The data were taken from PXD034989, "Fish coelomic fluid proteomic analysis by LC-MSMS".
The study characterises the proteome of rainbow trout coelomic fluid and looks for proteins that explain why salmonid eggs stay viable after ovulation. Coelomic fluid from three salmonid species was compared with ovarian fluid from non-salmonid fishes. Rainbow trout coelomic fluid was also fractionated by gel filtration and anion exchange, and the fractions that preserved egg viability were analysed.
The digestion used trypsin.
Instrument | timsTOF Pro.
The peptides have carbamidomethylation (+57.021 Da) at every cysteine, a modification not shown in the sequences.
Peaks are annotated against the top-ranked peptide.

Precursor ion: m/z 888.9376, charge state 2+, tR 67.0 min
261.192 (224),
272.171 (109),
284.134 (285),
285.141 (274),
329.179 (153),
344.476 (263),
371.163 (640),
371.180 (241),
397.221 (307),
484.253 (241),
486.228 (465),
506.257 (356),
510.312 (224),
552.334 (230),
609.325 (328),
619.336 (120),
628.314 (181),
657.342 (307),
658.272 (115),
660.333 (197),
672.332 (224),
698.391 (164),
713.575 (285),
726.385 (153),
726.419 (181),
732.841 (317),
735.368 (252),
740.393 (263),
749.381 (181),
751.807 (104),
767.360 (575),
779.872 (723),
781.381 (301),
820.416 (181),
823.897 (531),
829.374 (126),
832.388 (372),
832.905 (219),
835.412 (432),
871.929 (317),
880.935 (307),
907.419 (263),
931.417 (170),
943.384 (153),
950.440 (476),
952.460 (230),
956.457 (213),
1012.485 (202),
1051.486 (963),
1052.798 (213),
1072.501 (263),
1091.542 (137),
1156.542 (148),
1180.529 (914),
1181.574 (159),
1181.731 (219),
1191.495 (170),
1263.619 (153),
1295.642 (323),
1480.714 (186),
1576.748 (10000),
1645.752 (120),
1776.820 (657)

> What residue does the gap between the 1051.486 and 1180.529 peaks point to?
With a residue mass of 129.043, glutamate (E) matches the gap of 129.043.

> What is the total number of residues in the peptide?
15 residues.

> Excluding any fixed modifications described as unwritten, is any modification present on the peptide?
Nope.

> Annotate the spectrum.
506.257 y4, 619.336 y5, 835.412 y7, 950.440 y8, 1051.486 y9, 1180.529 y10, 1576.748 y13, 832.388 y14 2+, 484.253 b4, 726.385 b6, 779.872 y13-H2O 2+, 1645.752 y14-H2O, 397.221 internal-PWI

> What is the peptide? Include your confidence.
- LSPWIETDSELTTER (near certain)

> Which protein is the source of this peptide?
Protein arginine N-methyltransferase 5 (LOC113119990, A0A6P6RIQ5, Carassius auratus), residues 82 to 96; number of other genes with the same peptide: 12.

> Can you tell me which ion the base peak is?
m/z 1576.748 is assigned as y13, that is, the last 13 residues (PWIETDSELTTER), charge 1+.

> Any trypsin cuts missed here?
No.

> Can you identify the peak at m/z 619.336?
Peak at m/z 619.336, assigned y5: the last 5 residues (LTTER), charge 1+.